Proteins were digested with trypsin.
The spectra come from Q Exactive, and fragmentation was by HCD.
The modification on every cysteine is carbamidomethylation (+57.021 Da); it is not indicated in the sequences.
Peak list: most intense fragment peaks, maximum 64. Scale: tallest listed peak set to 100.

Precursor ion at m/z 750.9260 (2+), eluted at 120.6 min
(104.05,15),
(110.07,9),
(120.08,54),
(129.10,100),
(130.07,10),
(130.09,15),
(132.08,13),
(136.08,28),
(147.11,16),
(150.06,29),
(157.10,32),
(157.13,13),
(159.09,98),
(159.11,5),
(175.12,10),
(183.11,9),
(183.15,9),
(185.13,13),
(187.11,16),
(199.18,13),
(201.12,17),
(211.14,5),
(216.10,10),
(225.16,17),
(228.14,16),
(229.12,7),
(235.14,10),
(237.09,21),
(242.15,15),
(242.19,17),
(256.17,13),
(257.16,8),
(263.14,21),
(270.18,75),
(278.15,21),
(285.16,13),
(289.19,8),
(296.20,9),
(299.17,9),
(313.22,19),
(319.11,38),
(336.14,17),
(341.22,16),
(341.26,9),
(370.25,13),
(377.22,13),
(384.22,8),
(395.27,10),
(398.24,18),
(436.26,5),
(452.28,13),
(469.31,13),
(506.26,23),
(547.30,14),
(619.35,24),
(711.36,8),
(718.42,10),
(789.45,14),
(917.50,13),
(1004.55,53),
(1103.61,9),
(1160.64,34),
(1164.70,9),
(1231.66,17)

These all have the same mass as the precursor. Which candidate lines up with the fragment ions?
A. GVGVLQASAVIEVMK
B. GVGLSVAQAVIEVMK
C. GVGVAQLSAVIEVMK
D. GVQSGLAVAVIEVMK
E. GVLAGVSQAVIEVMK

Answer: E
Matched fragment ions of the b and y series: 8 for A, 9 for B, 9 for C, 9 for D and 16 for E.

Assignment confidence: confident
Annotation: 104.05 imm. M, 129.10 a2, 130.09 y1-NH3, 147.11 y1, 157.10 b2, 157.13 LA-CO internal, 159.11 VS-CO internal, 185.13 LA internal, 187.11 VS internal, 201.12 EV-CO internal, 216.10 SQ internal, 228.14 AGV internal, 229.12 EV internal, 242.15 LAG internal, 242.19 a3, 270.18 b3, 278.15 y2, 299.17 QAV internal, 313.22 a4, 341.22 b4, 370.25 a5, 377.22 y3, 398.24 b5, 506.26 y4, 619.35 y5, 718.42 y6, 789.45 y7, 917.50 y8, 1004.55 y9, 1103.61 y10, 1160.64 y11, 1231.66 y12